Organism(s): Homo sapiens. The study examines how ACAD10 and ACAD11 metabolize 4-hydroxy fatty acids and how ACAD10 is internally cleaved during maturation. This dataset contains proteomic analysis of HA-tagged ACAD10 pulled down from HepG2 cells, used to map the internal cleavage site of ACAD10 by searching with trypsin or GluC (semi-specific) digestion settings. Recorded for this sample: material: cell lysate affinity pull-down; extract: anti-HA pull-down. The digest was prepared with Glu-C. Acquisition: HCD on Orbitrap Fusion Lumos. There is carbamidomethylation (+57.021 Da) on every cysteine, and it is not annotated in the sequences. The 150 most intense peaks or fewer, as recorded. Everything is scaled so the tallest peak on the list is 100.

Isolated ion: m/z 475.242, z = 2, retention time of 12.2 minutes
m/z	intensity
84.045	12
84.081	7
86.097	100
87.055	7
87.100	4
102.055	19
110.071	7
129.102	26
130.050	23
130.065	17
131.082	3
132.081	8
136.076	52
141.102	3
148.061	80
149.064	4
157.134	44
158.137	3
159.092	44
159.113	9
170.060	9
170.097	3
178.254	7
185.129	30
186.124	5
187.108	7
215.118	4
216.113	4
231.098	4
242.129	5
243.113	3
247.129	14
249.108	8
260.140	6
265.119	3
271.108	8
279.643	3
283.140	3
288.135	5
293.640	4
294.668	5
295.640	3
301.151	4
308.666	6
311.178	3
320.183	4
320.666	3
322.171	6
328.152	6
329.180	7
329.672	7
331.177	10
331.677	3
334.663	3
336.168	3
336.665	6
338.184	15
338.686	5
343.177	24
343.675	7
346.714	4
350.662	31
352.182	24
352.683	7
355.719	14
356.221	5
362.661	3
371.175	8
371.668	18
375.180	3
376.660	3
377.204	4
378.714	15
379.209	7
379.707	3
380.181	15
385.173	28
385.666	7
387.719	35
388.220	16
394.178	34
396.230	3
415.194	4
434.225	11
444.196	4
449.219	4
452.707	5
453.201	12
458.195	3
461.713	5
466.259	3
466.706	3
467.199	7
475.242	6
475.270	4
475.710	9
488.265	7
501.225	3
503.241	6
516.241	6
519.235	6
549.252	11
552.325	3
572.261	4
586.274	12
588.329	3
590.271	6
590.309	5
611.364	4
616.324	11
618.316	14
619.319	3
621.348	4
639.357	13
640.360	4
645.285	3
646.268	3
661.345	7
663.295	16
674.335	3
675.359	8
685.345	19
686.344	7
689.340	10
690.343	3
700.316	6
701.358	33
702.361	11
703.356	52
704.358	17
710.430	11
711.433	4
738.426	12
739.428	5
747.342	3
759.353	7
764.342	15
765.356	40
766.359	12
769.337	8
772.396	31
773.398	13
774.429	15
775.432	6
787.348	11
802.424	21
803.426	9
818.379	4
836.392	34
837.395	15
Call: LAM[Oxidation]RQSVE (almost certain)
Formula: C38H68N12O14S
Theoretical neutral mass: 948.4699 Da
Intensity explained: 50%
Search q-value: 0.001
Protein's organism: Homo sapiens
Residues whose order the peaks leave open: none
What each peak is:
- 84.05: imm(E-H2O)
- 86.10: imm(L/I)
- 87.10: imm(L/I) 13C
- 102.06: imm(E)
- 130.05: y1-H2O
- 148.06: y1
- 149.06: y1 13C
- 157.13: a2
- 158.14: a2 13C
- 185.13: b2
- 247.13: y2
- 301.15: y5-NH3++
- 308.67: b5++
- 343.18: b6-H2O++
- 343.68: b6-H2O++ 13C
- 352.18: b6++
- 352.68: b6++ 13C
- 375.18: internal AM[Oxidation]R
- 475.24: p++
- 488.27: b4
- 503.24: internal AM[Oxidation]RQ
- 519.24: internal M[Oxidation]RQS
- 552.33: b5-CH4SO
- 588.33: a5
- 616.32: b5
- 618.32: y5
- 619.32: y5 13C
- 639.36: b6-CH4SO
- 640.36: b6-CH4SO 13C
- 675.36: a6
- 685.35: b6-H2O
- 686.34: b6-H2O 13C
- 701.36: y6-CH4SO
- 702.36: y6-CH4SO 13C
- 703.36: b6
- 704.36: b6 13C
- 738.43: b7-CH4SO
- 739.43: b7-CH4SO 13C
- 747.34: y6-H2O
- 765.36: y6
- 766.36: y6 13C
- 772.40: y7-CH4SO
- 773.40: y7-CH4SO 13C
- 774.43: a7
- 775.43: a7 13C
- 802.42: b7
- 803.43: b7 13C
- 818.38: y7-H2O
- 836.39: y7
- 837.40: y7 13C